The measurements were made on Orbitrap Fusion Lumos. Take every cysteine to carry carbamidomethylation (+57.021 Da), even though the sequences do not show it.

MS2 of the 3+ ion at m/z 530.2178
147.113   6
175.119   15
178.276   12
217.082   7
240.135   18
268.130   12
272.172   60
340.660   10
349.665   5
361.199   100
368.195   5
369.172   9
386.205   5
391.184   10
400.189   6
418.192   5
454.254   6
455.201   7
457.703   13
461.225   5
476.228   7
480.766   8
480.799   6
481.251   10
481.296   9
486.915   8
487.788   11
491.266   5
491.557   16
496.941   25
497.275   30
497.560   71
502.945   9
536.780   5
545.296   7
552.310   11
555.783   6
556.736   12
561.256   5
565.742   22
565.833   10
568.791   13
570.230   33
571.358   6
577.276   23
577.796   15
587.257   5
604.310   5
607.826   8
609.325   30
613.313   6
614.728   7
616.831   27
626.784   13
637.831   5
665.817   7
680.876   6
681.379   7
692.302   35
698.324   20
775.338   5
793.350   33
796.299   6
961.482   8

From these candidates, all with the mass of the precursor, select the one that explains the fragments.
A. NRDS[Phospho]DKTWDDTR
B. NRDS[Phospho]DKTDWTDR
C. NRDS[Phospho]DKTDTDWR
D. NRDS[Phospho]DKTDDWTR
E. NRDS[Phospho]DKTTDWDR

C, NRDS[Phospho]DKTDTDWR. For the b and y ions, the match counts are 6 for A, 7 for B, 9 for C, 6 for D and 6 for E.

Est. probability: 0.99
Peak identities: y1 = 175.119; TD internal = 217.082; b6-H3PO4^2+ = 349.665; y2 = 361.199; b7-H3PO4^2+ = 400.189; b4-H3PO4 = 455.201; b8-H3PO4^2+ = 457.703; y7^2+ = 461.225; y3 = 476.228; precursor-H3PO4^3+ = 497.560; b10-H3PO4^2+ = 565.742; b5-H3PO4 = 570.230; y4 = 577.276; b10^2+ = 614.728; y5 = 692.302; b6-H3PO4 = 698.324; y6-H2O = 775.338; y6 = 793.350; b6 = 796.299